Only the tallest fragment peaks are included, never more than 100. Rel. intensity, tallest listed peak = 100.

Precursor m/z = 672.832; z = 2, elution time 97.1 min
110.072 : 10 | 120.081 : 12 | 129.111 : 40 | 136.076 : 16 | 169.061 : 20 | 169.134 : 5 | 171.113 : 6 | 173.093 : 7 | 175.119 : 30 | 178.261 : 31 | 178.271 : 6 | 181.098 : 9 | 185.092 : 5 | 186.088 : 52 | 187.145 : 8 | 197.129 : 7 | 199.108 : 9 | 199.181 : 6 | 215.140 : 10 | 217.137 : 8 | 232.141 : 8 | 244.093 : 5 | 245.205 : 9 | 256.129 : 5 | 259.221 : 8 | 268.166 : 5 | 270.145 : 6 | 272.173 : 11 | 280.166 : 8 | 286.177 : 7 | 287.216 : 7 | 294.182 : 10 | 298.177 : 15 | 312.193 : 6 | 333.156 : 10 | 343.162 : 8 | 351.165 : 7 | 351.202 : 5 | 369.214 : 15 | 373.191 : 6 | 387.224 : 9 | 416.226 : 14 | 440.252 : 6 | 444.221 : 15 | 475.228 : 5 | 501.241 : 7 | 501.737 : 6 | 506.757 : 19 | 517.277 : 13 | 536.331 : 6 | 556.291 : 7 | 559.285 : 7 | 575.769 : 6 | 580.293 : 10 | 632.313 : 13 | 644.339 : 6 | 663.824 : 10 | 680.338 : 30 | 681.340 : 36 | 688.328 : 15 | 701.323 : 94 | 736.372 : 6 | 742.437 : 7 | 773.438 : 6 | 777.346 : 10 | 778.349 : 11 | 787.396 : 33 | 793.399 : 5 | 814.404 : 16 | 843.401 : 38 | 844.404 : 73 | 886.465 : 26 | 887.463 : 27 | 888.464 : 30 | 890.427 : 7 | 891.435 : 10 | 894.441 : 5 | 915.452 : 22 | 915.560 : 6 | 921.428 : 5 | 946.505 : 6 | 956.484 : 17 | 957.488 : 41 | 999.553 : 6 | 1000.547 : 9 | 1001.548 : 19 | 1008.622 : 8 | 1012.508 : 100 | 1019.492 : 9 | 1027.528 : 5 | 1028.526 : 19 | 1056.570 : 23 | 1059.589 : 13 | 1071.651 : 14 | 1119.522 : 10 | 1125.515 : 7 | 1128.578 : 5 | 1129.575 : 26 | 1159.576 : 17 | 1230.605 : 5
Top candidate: GQFPTLPEANDR
Assignment confidence: confident
PTMs: none
Elemental formula: C58H89N17O20
Share of listed intensity explained: 30%
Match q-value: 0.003
Protein's organism: Rhizobium etli
Observed mass: 1343.649 Da
Order not fixed by the main ion series: G1-Q2, P7-E8, A9-D11
Ions assigned:
ion	m/z
y1	175.119
y4	475.228
y6	701.323
y6++	351.165
y7	814.404
y8	915.452
y9	1012.508
y9++	506.757
y10	1159.576
y10++	580.293
b2	186.088
b3	333.156
b6	644.339
b2-NH3	169.061
parent-H2O++	663.824
internal PTL-H2O	294.182
internal PTL	312.193
immonium F	120.081

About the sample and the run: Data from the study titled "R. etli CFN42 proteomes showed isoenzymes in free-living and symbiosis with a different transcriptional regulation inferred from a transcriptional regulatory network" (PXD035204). Organism of origin: Rhizobium etli CFN 42. Comparative proteomics of Rhizobium etli CFN42 grown free-living for 6 h in ammonium-succinate minimal medium versus bacteroids isolated from Phaseolus vulgaris nodules at 18 days post-inoculation. Protein profiles were used to identify condition-specific isoenzymes and to infer transcriptional regulatory networks for each state. Sample details: strain: CFN42; material: free-living cells; setting: free-living culture; time: 6 h growth; medium: minimal medium with ammonium chloride and succinate. The proteins were cleaved with trypsin. Fragmentation: HCD; instrument: LTQ.